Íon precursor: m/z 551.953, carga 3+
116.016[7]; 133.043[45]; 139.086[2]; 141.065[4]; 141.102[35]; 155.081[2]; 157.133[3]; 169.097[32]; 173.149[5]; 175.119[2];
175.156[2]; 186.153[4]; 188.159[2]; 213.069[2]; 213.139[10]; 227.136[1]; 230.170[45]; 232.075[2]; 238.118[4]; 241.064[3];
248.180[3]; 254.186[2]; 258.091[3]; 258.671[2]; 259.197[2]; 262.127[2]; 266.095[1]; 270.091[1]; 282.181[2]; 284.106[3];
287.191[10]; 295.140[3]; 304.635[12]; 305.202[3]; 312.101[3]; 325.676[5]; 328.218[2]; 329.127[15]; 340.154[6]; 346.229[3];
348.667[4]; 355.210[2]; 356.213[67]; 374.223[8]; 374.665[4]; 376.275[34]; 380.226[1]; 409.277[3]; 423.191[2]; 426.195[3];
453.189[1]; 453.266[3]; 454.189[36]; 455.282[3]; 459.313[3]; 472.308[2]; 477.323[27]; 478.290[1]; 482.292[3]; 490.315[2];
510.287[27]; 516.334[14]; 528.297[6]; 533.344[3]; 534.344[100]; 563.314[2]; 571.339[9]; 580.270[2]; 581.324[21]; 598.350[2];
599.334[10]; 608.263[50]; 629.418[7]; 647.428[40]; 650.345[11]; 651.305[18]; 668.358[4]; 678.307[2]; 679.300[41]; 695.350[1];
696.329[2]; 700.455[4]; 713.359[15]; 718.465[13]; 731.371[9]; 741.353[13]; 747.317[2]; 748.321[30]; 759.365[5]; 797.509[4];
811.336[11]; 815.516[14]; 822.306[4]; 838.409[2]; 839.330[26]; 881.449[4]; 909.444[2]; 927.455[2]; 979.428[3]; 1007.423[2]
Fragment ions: {"imm(C(cam))": 133.043, "int PA-CO": 141.102, "int PG": 155.081, "int PA": 169.097, "whole tag": 230.170, "int AC(cam)": 232.075, "int C(cam)P": 258.091, "y3-H2O(2+)": 258.671, "a1": 259.197, "int PAL": 282.181, "b1": 287.191, "int AC(cam)P": 329.127, "b2-H3PO4": 356.213, "y1": 376.275, "a2": 426.195, "b3-H3PO4": 453.266, "b2": 454.189, "y2-H2O": 459.313, "y2": 477.323, "b4-H3PO4": 510.287, "y3-H2O": 516.334, "y3": 534.344, "a4": 580.270, "b5-H3PO4": 581.324, "b4": 608.263, "y4-H2O": 629.418, "y4": 647.428, "a5": 651.305, "b5": 679.300, "y5-H2O": 700.455, "y5": 718.465, "b6-H3PO4": 741.353, "y6-H2O": 797.509, "a6": 811.336, "y6": 815.516, "b7-H3PO4": 838.409, "b6": 839.330, "b8-H3PO4": 909.444, "a8": 979.428, "b8": 1007.423}
Top hit: (tmt)-GS(ph)PGAC(cam)PALGTK(tmt)
Est. probability: 99%
Competing matches: none in contention
Formula: C62[13C]8H119N16[15N]2O23PS
Calculated monoisotopic mass: 1652.8363 Da
Explained intensity: 75%
Bonds covered: 10 of 11
Protein's organism: Homo sapiens
Neutral mass: 1652.837 Da
Termini: one end was not made by the enzyme

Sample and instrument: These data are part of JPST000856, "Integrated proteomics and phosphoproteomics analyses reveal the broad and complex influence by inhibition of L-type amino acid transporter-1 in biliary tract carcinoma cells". The sample derives from Homo sapiens. Sample conditions: strain: HuCCT1; material: biliary tract cancer cells; extract: IMAC phosphopeptide enrichment. Digest: trypsin. The data come from Q Exactive.